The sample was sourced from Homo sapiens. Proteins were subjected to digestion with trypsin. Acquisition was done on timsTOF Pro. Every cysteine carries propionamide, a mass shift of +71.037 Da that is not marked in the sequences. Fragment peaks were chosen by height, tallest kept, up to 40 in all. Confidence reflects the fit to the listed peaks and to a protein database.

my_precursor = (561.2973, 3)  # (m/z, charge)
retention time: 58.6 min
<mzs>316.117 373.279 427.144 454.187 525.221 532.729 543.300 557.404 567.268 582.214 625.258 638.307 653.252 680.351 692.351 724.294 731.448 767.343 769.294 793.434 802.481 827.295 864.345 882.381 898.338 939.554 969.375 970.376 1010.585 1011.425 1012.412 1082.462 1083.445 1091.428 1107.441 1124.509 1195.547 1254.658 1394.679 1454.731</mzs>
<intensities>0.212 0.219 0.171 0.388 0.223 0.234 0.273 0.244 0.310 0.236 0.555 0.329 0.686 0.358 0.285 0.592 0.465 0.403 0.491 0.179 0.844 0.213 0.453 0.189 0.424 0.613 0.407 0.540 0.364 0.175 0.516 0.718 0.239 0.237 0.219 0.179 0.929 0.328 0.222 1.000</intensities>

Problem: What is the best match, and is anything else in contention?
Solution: {"NLAEDEAHACAILIK": "99%"}

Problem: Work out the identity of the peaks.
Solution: y3 (373.28) | y5 (557.40) | y6 (731.45) | y7 (802.48) | y8 (939.55) | y9 (1010.59) | y11 (1254.66) | y12(2+) (692.35) | y13 (1454.73) | b5-H2O (525.22) | b10-H2O (1107.44) | int. AED (316.12) | int. AHAC (454.19)

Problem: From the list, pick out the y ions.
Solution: y3, y5, y6, y7, y8, y9, y11, y12 and y13.

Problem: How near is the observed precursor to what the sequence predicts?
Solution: The theoretical m/z is 561.2908, which gives an error of +11.6 ppm.

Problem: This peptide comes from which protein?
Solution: Lethal(2) giant larvae protein homolog 1 (LLGL1, Q15334), residues 1050 to 1064.